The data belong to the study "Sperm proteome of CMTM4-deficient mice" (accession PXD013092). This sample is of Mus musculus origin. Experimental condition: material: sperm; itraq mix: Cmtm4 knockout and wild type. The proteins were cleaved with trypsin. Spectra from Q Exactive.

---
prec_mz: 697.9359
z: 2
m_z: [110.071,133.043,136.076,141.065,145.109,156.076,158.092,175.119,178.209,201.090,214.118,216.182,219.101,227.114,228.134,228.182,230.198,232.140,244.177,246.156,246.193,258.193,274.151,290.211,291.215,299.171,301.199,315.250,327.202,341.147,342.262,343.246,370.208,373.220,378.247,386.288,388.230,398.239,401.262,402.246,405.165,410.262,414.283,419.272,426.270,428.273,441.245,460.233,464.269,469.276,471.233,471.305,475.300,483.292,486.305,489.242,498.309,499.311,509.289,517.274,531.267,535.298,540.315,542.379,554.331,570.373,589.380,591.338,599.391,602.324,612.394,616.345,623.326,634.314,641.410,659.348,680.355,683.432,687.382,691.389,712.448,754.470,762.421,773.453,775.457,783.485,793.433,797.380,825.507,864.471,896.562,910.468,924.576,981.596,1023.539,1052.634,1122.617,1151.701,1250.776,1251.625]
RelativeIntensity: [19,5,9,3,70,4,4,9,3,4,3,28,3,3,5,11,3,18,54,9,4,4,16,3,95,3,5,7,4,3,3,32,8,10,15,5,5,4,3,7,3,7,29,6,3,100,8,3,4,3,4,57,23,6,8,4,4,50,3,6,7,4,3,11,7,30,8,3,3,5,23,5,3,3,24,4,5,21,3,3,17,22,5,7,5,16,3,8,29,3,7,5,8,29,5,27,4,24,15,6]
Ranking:
1. (itraq4)-VVAGVAAALAHK(itraq4), 99%
Mods: an iTRAQ 4-plex tag on the N-terminus and an iTRAQ 4-plex tag on K12; Chemical formula: C58[13C]6H111N17[15N]2O15; Mass error: -5.5 ppm; Explained intensity: 68%; Cleavages seen: 11 of 11; Observed mass: 1393.857 Da
Peaks accounted for:
ion	m/z
imm(H)	110.071
whole tag	145.109
AAA internal	214.118
a1	216.182
VAG internal	228.134
b1	244.177
y1	291.215
AGVA internal	299.171
a2	315.250
VAGV internal	327.202
b2	343.246
a3	386.288
y2-H2O	410.262
b3	414.283
y2	428.273
b4	471.305
y3	499.311
a5	542.379
b5	570.373
y4	612.394
b6	641.410
y5	683.432
b7	712.448
y6	754.470
b8	783.485
y7	825.507
b9	896.562
y8	924.576
y9	981.596
y10	1052.634
y11	1151.701